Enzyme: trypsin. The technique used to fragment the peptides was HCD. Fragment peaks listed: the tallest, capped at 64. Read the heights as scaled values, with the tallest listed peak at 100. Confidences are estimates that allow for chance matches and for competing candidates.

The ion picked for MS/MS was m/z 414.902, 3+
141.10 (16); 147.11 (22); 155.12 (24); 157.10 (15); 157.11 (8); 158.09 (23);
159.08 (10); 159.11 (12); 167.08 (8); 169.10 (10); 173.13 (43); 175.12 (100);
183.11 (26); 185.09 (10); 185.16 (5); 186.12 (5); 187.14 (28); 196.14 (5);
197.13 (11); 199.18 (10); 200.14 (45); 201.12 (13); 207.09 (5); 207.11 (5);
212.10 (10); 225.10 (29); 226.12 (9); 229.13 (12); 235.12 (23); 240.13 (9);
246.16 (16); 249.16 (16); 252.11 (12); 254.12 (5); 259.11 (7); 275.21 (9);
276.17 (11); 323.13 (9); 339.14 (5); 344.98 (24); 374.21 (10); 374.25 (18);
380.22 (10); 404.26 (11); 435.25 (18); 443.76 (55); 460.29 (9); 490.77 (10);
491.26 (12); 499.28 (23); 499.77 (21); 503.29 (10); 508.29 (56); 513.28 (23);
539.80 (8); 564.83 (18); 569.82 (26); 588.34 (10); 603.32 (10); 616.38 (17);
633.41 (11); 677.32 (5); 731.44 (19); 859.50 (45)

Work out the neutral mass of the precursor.
Using (m/z − 1.00728) × 3, the mass is 1241.684 Da.

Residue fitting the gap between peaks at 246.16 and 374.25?
Gap of 128.09 observed, consistent with residue mass 128.09 for lysine (K).

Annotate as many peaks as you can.
157.11 y(1)-H2O; 158.09 y(1)-NH3; 175.12 y(1); 200.14 a(2); 229.13 y(2)-NH3; 246.16 y(2); 374.25 y(3); 435.25 y(7)-NH3^2; 443.76 y(7)^2; 499.28 b(8)^2; 499.77 y(8)-NH3^2; 503.29 y(4); 508.29 y(8)^2; 513.28 int(LENR); 564.83 y(9)^2; 616.38 y(5)

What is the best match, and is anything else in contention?
- NLENRLEKAR (99%)

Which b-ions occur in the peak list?
b8.

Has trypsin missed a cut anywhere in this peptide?
2 left uncut: after R5 and K8.